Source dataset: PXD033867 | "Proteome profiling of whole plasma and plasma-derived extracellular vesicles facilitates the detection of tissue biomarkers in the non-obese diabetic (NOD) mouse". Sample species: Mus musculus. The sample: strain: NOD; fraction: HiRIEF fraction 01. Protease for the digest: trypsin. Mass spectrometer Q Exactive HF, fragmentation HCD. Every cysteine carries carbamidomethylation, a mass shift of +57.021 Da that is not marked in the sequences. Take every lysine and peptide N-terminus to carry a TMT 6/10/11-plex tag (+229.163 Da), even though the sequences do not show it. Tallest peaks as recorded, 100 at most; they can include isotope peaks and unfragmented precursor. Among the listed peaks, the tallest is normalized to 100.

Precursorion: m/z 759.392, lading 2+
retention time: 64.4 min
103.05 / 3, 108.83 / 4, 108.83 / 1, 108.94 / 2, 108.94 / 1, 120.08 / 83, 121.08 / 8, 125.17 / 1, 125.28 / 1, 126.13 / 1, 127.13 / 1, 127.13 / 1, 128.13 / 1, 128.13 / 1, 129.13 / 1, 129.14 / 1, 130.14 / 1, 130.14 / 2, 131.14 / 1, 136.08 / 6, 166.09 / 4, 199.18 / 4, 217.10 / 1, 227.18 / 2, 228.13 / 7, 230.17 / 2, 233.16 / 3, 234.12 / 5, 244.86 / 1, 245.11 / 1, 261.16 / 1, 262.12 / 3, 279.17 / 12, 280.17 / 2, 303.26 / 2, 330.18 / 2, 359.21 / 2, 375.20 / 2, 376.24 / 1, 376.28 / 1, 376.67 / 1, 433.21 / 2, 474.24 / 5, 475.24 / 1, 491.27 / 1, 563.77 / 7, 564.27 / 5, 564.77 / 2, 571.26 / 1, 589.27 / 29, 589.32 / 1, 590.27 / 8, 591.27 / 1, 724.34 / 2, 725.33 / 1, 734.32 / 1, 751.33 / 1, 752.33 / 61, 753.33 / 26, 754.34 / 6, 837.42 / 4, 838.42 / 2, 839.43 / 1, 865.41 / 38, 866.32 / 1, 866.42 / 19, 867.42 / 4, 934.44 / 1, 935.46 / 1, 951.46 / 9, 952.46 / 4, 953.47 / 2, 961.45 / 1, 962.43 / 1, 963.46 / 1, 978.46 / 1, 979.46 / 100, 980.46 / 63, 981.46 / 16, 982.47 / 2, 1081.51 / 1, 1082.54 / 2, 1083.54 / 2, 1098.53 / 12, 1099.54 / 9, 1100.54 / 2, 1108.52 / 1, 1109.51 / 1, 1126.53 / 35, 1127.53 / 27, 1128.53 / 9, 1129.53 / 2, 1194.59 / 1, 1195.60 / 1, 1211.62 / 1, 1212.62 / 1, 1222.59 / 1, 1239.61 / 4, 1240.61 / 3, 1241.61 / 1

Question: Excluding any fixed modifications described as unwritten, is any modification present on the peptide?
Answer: Negative.

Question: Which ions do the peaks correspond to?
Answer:
* 979.46 = b6
* 120.08 = F immonium
* 980.46 = b6 iso1
* 752.33 = b4
* 865.41 = b5
* 1126.53 = b7
* 589.27 = b3
* 1127.53 = b7 iso1
* 753.33 = b4 iso1
* 866.42 = b5 iso1
* 981.46 = b6 iso2
* 1098.53 = a7
* 279.17 = y2
* 1128.53 = b7 iso2
* 951.46 = a6
* 1099.54 = a7 iso1
* 590.27 = b3 iso1
* 121.08 = F immonium iso1
* 228.13 = int LN
* 136.08 = Y immonium
* 754.34 = b4 iso2
* 474.24 = b2
* 234.12 = int NF-CO
* 952.46 = a6 iso1
* 166.09 = y1
* 867.42 = b5 iso2
* 199.18 = int IL-CO
* 837.42 = a5
* 1239.61 = b8
* 1240.61 = b8 iso1
* 262.12 = int NF
* 227.18 = int IL
* 838.42 = a5 iso1
* 982.47 = b6 iso3
* 1100.54 = a7 iso2
* 230.17 = tag ion
* 359.21 = b1
* 280.17 = y2 iso1
* 724.34 = a4
* 130.14 = reporter
* 375.20 = int LNF
* 1129.53 = b7 iso3
* 953.47 = a6 iso2
* 591.27 = b3 iso2
* 1241.61 = b8 iso2
* 131.14 = reporter
* 129.14 = reporter
* 1211.62 = a8
* 261.16 = y2-H2O
* 962.43 = b6-NH3
* 1109.51 = b7-NH3
* 128.13 = reporter
* 128.13 = reporter
* 127.13 = reporter
* 571.26 = b3-H2O
* 130.14 = reporter
* 1108.52 = b7-H2O
* 127.13 = reporter
* 126.13 = reporter
* 475.24 = b2 iso1
* 1222.59 = b8-NH3
* 1212.62 = a8 iso1
* 129.13 = reporter
* 961.45 = b6-H2O
* 734.32 = b4-H2O
* 725.33 = a4 iso1
* 839.43 = a5 iso2

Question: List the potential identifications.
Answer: EDDYLNFILF
Confidence in the match: confident, 99%
Alternative assignments: none in contention

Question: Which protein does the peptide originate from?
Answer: Inter-alpha-trypsin inhibitor heavy chain H3 (Itih3, Q61704), residues 316 to 325.

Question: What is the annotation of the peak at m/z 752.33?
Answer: The peak at m/z 752.33 is assigned to b4, which represents the first 4 residues (EDDY), charge 1+.

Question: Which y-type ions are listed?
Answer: y1 and y2.

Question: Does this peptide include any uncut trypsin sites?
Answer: Missed sites: 0.